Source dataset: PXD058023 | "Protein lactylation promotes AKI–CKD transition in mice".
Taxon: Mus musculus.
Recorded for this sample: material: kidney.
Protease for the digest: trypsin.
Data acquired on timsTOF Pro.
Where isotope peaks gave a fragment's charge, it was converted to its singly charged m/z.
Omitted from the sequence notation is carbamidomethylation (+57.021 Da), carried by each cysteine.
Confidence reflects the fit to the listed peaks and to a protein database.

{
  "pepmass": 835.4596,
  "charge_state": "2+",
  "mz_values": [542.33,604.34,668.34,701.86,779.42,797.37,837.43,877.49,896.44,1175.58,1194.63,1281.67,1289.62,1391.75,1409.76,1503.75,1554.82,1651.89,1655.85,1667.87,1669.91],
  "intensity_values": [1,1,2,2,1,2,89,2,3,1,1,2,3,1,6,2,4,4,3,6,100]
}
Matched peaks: y10 (1194.63), y11 (1281.67), y12 (1409.76), b5 (604.34), y12-H2O (1391.75), p (1669.91)
Proposed peptide: IFKSQGTALEK[hydroxyisobutyryl]YAK
Est. probability: 0.25
Other contenders: IFKSQGTALEKYAK[hydroxyisobutyryl] (0.10)
The doubt is over which residue is modified.
Measured neutral mass: 1668.905 Da